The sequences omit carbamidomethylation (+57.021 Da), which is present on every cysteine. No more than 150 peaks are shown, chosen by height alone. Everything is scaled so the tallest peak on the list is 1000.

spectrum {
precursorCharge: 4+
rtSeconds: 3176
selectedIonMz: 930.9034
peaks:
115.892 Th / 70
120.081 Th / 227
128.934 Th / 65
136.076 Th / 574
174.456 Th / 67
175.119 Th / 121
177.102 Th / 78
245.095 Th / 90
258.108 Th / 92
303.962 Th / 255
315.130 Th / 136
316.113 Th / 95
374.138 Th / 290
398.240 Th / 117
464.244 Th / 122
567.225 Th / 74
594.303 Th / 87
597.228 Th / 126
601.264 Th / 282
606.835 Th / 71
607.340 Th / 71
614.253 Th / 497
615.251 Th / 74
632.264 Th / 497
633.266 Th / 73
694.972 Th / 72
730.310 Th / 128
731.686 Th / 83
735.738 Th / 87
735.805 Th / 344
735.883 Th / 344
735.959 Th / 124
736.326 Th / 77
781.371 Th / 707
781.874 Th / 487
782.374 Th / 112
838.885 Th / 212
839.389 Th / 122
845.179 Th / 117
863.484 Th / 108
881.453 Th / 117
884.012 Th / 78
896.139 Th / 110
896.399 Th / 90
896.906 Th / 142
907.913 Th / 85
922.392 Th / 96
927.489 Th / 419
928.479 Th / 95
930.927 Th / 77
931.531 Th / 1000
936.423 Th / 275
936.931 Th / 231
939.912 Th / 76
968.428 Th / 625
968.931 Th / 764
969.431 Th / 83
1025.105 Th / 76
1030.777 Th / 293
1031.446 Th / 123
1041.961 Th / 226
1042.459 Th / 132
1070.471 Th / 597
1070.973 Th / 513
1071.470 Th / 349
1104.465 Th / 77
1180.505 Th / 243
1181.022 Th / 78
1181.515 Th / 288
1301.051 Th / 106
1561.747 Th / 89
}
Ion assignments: 968.931 = y18++ 13C, 781.371 = y14++, 968.428 = y18++, 1070.471 = y20++, 136.076 = imm Y, 1070.973 = y20++ 13C, 632.264 = b7, 614.253 = b7-H2O, 781.874 = y14++ 13C, 927.489 = y8, 1071.470 = y20++ 13C2, 374.138 = internal PM[+15.9949]E, 601.264 = internal PM[+15.9949]EVQ, 936.423 = y18-CH4SO++, 1180.505 = y22++, 936.931 = y18-CH4SO++ 13C, 120.081 = imm F, 1041.961 = y19++, 838.885 = y15++, 896.906 = y16++ 13C, 315.130 = internal QEG, 1042.459 = y19++ 13C, 730.310 = internal PM[+15.9949]EVQE, 839.389 = y15++ 13C, 464.244 = y8++, 175.119 = y1, 782.374 = y14++ 13C2, 863.484 = y8-CH4SO, 258.108 = internal QE, 896.399 = y16++, 245.095 = internal PM[+15.9949], 1561.747 = y14, 594.303 = y5, 907.913 = y17-CH4SO++, 969.431 = y18++ 13C2, 1104.465 = b11, 939.912 = y17++, 615.251 = b7-H2O 13C, 633.266 = b7 13C, 694.972 = y19+++
Interpretation: QGSGSSQPM[+15.9949]EVQEGYGFGSDDPYSSAEPHVSGM[+15.9949]KR
Certainty: 0.90
Close rivals: -
Monoisotopic mass: 3719.5740 Da; Precursor error: +2.8 ppm; Bonds covered: 13 of 34; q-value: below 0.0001; Protein's organism: Mus musculus; Residues the ladder does not order: Q1-Q7, P8-V11, Q12-E13, G14-Y15, P22-E27, P28-V30, S31-K34

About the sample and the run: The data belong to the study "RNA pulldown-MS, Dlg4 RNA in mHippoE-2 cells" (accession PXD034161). In terms of species, the sample is from Mus musculus. Sample conditions: strain: mHippoE-2; material: hippocampal cell line lysate; extract: RNA pulldown, streptavidin-agarose, biotin elution. The protein sample was treated with trypsin for digestion. The measurements were made on Q Exactive HF.